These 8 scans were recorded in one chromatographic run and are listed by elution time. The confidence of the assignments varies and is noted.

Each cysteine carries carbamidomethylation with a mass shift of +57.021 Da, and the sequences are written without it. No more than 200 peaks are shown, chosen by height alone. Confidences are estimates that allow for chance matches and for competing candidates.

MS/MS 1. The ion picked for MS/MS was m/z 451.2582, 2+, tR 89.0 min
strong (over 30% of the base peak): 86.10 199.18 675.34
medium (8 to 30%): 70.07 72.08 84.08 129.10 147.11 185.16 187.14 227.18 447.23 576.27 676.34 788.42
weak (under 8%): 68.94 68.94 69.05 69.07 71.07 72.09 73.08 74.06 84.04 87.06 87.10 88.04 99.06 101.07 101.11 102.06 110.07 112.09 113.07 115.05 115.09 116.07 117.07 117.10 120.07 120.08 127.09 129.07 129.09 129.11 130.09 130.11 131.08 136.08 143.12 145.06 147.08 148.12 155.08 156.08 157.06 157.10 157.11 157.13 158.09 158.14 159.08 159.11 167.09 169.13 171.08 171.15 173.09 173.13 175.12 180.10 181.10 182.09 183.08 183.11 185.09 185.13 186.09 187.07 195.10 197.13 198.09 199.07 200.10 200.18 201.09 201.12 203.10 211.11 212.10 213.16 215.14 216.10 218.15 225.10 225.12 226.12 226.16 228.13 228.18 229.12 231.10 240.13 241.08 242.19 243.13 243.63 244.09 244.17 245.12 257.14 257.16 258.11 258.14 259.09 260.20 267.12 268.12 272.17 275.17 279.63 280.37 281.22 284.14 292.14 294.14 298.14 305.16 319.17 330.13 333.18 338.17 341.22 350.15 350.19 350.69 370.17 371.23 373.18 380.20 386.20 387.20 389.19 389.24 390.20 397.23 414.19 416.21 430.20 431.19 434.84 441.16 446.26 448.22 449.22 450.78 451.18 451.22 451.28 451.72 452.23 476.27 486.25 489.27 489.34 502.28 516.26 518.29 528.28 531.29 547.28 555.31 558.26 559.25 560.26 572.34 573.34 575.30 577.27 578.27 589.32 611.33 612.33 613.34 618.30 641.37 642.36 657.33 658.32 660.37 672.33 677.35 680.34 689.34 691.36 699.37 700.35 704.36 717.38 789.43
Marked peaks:
m/z 175.12: y1 +R
m/z 319.17: y3 +GS
m/z 448.22: y4 +E
m/z 576.27: y5 +Q
m/z 675.34: y6 +V
m/z 338.17: y6++
m/z 788.42: y7 +L
m/z 227.18: b2 +IL
m/z 157.11: y1-H2O
m/z 158.09: y1-NH3
m/z 245.12: y2-NH3
m/z 430.20: y4-H2O
m/z 431.19: y4-NH3
m/z 216.10: y4-NH3++
m/z 558.26: y5-H2O
m/z 559.25: y5-NH3
m/z 279.63: y5-H2O++
m/z 657.33: y6-H2O
m/z 658.32: y6-NH3
m/z 386.20: y7-NH3++
m/z 199.18: a2
m/z 117.07: internal GS-CO
m/z 145.06: internal GS
m/z 159.08: internal EG-CO
m/z 185.16: internal LV-CO
m/z 187.07: internal EG
m/z 213.16: internal LV
m/z 228.13: internal VQ
m/z 258.11: internal QE
m/z 341.22: internal LVQ
m/z 72.08: immonium V
m/z 84.04: immonium E-H2O
m/z 86.10: immonium L/I
m/z 101.07: immonium Q
m/z 102.06: immonium E
m/z 112.09: immonium R-NH3
m/z 129.11: immonium R
m/z 73.08: immonium V 13C
m/z 87.10: immonium L/I 13C
m/z 200.18: a2 13C
m/z 228.18: b2 13C
m/z 449.22: y4 13C
m/z 560.26: y5-NH3 13C
m/z 577.27: y5 13C
m/z 676.34: y6 13C
m/z 677.35: y6 13C2
m/z 789.43: y7 13C
Peptide matches:
- ILVQEGSR | 90%
Elemental formula: C38H68N12O13
Share of listed intensity explained: 60%
Cleavages seen: 6 of 7
Organism: Danio rerio
Measured neutral mass: 900.502 Da
Order taken from the database: G6-S7

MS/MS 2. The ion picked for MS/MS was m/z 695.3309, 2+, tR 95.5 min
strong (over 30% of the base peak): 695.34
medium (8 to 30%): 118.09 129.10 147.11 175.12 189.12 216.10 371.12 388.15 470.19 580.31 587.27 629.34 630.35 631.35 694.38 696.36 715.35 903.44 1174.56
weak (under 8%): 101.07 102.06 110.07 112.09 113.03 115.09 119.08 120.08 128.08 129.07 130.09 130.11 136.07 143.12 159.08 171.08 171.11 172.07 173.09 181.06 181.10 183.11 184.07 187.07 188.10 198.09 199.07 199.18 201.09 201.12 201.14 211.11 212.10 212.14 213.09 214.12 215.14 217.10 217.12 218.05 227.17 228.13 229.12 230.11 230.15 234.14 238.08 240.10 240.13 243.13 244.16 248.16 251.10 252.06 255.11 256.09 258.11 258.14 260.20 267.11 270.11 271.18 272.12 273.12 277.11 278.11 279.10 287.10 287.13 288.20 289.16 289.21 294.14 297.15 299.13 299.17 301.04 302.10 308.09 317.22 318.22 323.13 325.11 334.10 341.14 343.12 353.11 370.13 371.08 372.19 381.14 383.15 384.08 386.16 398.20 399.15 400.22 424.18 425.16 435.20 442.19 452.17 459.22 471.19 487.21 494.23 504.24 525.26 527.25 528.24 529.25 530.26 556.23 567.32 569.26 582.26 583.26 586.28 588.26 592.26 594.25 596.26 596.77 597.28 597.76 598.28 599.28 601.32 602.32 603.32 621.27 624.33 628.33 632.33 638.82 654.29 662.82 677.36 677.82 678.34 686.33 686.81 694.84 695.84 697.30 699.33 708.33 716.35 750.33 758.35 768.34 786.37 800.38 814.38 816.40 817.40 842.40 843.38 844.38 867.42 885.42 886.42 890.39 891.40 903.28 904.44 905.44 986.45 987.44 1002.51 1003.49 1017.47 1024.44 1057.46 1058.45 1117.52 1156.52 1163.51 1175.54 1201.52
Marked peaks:
m/z 175.12: y1 +R
m/z 216.10: b2 +NT
m/z 273.12: b3 +G
m/z 388.15: b4 +D
m/z 588.26: b6 +LS
m/z 372.19: y3-H2O
m/z 599.28: y5-NH3
m/z 198.09: b2-H2O
m/z 199.07: b2-NH3
m/z 255.11: b3-H2O
m/z 256.09: b3-NH3
m/z 370.13: b4-H2O
m/z 371.12: b4-NH3
m/z 188.10: a2
m/z 686.33: precursor-H2O++
m/z 323.13: internal PEN-H2O
m/z 341.14: internal PEN
m/z 442.19: internal PENT
m/z 102.06: immonium E
m/z 112.09: immonium R-NH3
m/z 217.10: b2 13C
Peptide matches:
- NTGDLSVSPENTR | 60%
Measured neutral mass: 1388.647 Da

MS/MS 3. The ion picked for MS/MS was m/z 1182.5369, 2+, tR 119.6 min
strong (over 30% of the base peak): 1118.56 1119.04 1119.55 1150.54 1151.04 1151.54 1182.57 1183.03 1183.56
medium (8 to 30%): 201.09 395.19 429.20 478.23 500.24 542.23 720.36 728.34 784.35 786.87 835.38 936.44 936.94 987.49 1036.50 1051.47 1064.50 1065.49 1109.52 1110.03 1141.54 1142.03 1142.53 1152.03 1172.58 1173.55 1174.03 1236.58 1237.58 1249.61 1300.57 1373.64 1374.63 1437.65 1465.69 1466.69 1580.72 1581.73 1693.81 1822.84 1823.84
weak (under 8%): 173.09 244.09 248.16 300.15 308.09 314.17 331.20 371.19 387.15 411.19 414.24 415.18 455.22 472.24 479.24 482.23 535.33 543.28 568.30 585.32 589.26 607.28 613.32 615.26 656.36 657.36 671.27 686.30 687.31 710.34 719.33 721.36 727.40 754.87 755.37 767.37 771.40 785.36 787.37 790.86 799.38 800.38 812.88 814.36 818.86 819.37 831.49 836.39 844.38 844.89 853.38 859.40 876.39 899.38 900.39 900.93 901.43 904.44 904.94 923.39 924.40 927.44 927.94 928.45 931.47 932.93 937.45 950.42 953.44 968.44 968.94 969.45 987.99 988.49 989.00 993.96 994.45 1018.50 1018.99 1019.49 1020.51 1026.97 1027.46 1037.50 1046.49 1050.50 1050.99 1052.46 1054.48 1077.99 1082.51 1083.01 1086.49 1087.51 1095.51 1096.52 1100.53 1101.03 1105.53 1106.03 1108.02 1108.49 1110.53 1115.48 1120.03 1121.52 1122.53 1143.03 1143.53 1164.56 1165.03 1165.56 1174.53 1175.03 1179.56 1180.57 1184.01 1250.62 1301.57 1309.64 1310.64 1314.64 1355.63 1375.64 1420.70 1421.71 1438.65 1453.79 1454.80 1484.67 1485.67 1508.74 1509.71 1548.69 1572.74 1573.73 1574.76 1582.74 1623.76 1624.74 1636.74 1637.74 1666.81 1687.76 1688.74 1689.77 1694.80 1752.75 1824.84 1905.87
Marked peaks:
m/z 248.16: y2 +TK
m/z 395.19: y3 +M(ox)
m/z 542.23: y4 +M(ox)
m/z 671.27: y5 +E
m/z 784.35: y6 +I
m/z 899.38: y7 +D
m/z 1300.57: y11
m/z 1437.65: y12 +H
m/z 719.33: y12++
m/z 1636.74: y14 +AQ
m/z 818.86: y14++
m/z 876.39: y15++ +D
m/z 932.93: y16++ +L
m/z 968.44: y17++ +A
m/z 1082.51: y19++ +LD
m/z 201.09: b2 +AE
m/z 314.17: b3 +L
m/z 429.20: b4 +D
m/z 500.24: b5 +A
m/z 613.32: b6 +L
m/z 728.34: b7 +D
m/z 799.38: b8 +A
m/z 927.44: b9 +Q
m/z 1064.50: b10 +H
m/z 1121.52: b11 +G
m/z 1249.61: b12 +K
m/z 1465.69: b14 +TD
m/z 1580.72: b15 +D
m/z 790.86: b15++
m/z 1693.81: b16 +I
m/z 1822.84: b17 +E
m/z 331.20: y3-CH4SO
m/z 478.23: y4-CH4SO
m/z 607.28: y5-CH4SO
m/z 720.36: y6-CH4SO
m/z 950.42: y8-CH4SO
m/z 1179.56: y10-CH4SO
m/z 1236.58: y11-CH4SO
m/z 1373.64: y12-CH4SO
m/z 1548.69: y13-NH3
m/z 1572.74: y14-CH4SO
m/z 786.87: y14-CH4SO++
m/z 1687.76: y15-CH4SO
m/z 844.38: y15-CH4SO++
m/z 900.93: y16-CH4SO++
m/z 936.44: y17-CH4SO++
m/z 1050.50: y19-CH4SO++
m/z 411.19: b4-H2O
m/z 482.23: b5-H2O
m/z 710.34: b7-H2O
m/z 1046.49: b10-H2O
m/z 173.09: a2
m/z 472.24: a5
m/z 585.32: a6
m/z 1036.50: a10
m/z 1150.54: precursor-CH4SO++
m/z 1173.55: precursor-H2O++
m/z 1174.03: precursor-NH3++
m/z 300.15: internal LDA
m/z 371.19: internal ALDA
m/z 415.18: internal DALD
m/z 479.24: y4-CH4SO 13C
m/z 721.36: y6-CH4SO 13C
m/z 785.36: y6 13C
m/z 787.37: y14-CH4SO++ 13C
m/z 800.38: b8 13C
m/z 819.37: y14++ 13C
m/z 844.89: y15-CH4SO++ 13C
m/z 900.39: y7 13C
m/z 901.43: y16-CH4SO++ 13C
m/z 928.45: b9 13C
m/z 936.94: y17-CH4SO++ 13C
m/z 937.45: y17-CH4SO++ 13C2
m/z 968.94: y17++ 13C
m/z 969.45: y17++ 13C2
m/z 1037.50: a10 13C
m/z 1083.01: y19++ 13C
m/z 1122.53: b11 13C
m/z 1151.04: precursor-CH4SO++ 13C
m/z 1151.54: precursor-CH4SO++ 13C2
m/z 1152.03: precursor-CH4SO++ 13C3
m/z 1174.53: precursor-NH3++ 13C
m/z 1175.03: precursor-NH3++ 13C2
m/z 1180.57: y10-CH4SO 13C
m/z 1237.58: y11-CH4SO 13C
m/z 1250.62: b12 13C
m/z 1301.57: y11 13C
m/z 1374.63: y12-CH4SO 13C
m/z 1375.64: y12-CH4SO 13C2
m/z 1438.65: y12 13C
m/z 1466.69: b14 13C
m/z 1573.73: y14-CH4SO 13C
m/z 1581.73: b15 13C
m/z 1582.74: b15 13C2
m/z 1637.74: y14 13C
m/z 1694.80: b16 13C
m/z 1823.84: b17 13C
m/z 1824.84: b17 13C2
Peptide matches:
- AELDALDAQHGKTDDIEM(ox)M(ox)TK | 99%
Elemental formula: C96H158N26O39S2
Share of listed intensity explained: 52%
Cleavages seen: 17 of 20
Organism: Danio rerio
Measured neutral mass: 2363.059 Da
Order taken from the database: A1-E2, T13-D14, T20-K21

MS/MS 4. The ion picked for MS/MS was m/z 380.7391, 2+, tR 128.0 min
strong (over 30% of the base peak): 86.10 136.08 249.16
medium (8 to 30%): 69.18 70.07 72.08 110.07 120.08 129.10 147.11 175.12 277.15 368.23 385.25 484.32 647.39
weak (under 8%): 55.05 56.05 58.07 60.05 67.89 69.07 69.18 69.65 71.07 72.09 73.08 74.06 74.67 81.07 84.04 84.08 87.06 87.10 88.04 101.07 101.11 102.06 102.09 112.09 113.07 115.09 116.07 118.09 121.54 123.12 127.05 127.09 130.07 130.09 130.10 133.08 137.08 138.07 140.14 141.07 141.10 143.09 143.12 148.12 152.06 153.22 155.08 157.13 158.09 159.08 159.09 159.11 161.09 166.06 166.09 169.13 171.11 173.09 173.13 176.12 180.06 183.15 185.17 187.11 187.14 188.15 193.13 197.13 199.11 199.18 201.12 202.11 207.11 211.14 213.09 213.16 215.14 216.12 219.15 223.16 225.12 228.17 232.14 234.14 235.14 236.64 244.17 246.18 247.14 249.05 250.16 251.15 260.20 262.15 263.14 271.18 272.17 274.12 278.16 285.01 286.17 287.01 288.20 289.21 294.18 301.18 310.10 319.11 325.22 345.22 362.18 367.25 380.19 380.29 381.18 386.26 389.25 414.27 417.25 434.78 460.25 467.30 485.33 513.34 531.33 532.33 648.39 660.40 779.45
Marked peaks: -
Peptide matches: no confident match
Measured neutral mass: 759.464 Da

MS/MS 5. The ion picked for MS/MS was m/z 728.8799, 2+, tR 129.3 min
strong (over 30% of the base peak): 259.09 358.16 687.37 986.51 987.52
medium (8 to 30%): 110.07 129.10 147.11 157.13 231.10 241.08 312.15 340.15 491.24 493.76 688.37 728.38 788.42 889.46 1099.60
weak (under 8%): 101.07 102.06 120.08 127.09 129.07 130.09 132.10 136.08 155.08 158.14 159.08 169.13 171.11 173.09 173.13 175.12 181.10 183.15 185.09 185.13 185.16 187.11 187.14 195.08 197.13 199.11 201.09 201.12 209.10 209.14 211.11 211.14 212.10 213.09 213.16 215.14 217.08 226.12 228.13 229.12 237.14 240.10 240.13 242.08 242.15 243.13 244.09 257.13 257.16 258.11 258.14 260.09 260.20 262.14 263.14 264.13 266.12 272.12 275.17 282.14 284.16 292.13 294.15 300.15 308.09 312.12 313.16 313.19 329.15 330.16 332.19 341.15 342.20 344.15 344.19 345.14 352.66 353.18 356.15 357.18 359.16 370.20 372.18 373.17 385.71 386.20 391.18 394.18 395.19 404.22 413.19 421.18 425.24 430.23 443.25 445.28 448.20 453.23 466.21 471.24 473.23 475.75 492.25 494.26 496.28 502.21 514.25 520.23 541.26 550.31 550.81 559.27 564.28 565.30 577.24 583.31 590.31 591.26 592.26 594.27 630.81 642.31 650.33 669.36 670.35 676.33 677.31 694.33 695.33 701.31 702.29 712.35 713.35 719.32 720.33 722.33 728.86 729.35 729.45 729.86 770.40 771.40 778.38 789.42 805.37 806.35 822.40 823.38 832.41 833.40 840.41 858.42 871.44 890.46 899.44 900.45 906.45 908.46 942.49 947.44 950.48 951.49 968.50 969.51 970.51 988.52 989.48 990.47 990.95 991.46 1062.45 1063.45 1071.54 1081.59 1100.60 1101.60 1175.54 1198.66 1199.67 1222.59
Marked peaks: -
Peptide matches: not identified
Measured neutral mass: 1455.745 Da

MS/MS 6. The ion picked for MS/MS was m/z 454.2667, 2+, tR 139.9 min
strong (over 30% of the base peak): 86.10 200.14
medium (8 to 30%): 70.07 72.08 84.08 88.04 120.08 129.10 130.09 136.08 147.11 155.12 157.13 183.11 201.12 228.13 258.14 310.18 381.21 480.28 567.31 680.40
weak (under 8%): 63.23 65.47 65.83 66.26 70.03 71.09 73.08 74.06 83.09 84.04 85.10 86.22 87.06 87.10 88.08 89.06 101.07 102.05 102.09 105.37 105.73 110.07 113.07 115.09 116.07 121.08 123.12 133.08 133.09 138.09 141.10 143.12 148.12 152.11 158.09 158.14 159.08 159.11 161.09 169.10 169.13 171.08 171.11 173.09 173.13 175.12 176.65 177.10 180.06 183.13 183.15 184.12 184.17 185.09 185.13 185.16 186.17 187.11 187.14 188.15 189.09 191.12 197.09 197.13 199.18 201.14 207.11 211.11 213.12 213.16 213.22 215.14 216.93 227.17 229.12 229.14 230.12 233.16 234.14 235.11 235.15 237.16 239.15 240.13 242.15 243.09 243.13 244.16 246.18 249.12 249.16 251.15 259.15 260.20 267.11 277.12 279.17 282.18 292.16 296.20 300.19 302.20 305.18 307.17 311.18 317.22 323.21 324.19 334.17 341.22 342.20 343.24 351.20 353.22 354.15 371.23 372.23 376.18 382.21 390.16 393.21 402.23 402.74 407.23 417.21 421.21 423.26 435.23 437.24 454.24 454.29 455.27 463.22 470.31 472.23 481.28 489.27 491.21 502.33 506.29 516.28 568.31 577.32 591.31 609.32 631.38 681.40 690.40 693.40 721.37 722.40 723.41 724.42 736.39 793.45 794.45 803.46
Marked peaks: -
Peptide matches: unknown
Measured neutral mass: 906.519 Da

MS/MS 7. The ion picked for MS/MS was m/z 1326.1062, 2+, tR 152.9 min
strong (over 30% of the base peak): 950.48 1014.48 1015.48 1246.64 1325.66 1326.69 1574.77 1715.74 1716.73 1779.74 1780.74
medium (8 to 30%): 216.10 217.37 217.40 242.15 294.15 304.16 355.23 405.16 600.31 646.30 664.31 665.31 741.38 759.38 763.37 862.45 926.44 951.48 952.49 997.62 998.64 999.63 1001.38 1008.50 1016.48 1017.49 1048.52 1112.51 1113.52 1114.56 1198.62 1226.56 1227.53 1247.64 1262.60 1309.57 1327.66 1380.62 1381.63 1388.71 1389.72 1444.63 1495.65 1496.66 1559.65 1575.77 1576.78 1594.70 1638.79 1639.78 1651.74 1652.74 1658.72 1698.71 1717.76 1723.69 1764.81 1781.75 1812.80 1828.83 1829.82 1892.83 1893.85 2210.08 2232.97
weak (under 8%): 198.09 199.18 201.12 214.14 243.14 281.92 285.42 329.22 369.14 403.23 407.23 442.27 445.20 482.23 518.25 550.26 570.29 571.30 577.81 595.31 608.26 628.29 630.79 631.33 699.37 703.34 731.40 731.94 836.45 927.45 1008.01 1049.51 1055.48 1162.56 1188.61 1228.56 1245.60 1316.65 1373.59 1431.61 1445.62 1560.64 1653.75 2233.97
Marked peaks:
m/z 304.16: y2 +ER
m/z 403.23: y3 +V
m/z 550.26: y4 +M(ox)
m/z 664.31: y5 +N
m/z 763.37: y6 +V
m/z 926.44: y7 +Y
m/z 1055.48: y8 +E
m/z 1112.51: y9 +G
m/z 1226.56: y10 +N
m/z 1373.59: y11 +M(ox)
m/z 1444.63: y12 +A
m/z 1559.65: y13 +D
m/z 1779.74: y15 +GY
m/z 1892.83: y16 +I
m/z 355.23: b3 +ILQ
m/z 442.27: b4 +S
m/z 759.38: b7 +STE
m/z 600.31: y5-CH4SO
m/z 646.30: y5-H2O
m/z 699.37: y6-CH4SO
m/z 862.45: y7-CH4SO
m/z 1380.62: y12-CH4SO
m/z 1495.65: y13-CH4SO
m/z 1658.72: y14-CH4SO
m/z 1715.74: y15-CH4SO
m/z 2232.97: y20-CH4SO
m/z 741.38: b7-H2O
m/z 199.18: a2
m/z 731.40: a7
m/z 405.16: internal SSTE
m/z 665.31: y5 13C
m/z 1381.63: y12-CH4SO 13C
m/z 1496.66: y13-CH4SO 13C
m/z 1716.73: y15-CH4SO 13C
m/z 1780.74: y15 13C
m/z 1781.75: y15 13C2
m/z 2233.97: y20-CH4SO 13C
Peptide matches:
- ILQSSTEIGYDAM(ox)NGEYVNM(ox)VER | 99%
Elemental formula: C111H175N29O42S2
Share of listed intensity explained: 33%
Cleavages seen: 16 of 22
Organism: Danio rerio
Measured neutral mass: 2650.198 Da
Order taken from the database: I1-Q3, S5-E7, G9-Y10, E22-R23

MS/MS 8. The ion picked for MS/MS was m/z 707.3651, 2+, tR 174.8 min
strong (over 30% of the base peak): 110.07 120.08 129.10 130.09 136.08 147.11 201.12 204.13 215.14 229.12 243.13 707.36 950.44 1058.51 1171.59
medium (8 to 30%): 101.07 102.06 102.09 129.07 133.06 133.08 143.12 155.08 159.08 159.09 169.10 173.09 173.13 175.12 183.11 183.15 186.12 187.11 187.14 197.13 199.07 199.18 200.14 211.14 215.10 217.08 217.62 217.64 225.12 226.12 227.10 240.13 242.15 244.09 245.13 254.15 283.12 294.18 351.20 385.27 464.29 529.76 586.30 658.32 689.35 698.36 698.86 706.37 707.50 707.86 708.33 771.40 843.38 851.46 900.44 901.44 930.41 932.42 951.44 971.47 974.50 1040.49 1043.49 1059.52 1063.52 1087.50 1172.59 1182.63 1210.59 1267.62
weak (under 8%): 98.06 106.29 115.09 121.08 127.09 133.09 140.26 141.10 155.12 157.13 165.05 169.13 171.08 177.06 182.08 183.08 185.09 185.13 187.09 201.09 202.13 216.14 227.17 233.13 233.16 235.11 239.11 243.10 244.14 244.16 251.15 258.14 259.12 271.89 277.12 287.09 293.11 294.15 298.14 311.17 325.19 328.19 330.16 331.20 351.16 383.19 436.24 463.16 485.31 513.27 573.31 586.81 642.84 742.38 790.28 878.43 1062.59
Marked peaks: -
Peptide matches: none found
Measured neutral mass: 1412.716 Da

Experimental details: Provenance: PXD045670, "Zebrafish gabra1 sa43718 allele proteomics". The analysed material came from Danio rerio. Proteomics of whole brain homogenates from zebrafish larvae carrying the gabra1 sa43718 nonsense allele compared with wildtype siblings. Pools of nine brains per genotype with two biological replicates were analysed to find proteins with abnormal expression after loss of gabra1 function. Experimental condition: material: whole brain homogenate. Proteolysis was carried out with trypsin. MS instrument: Q Exactive.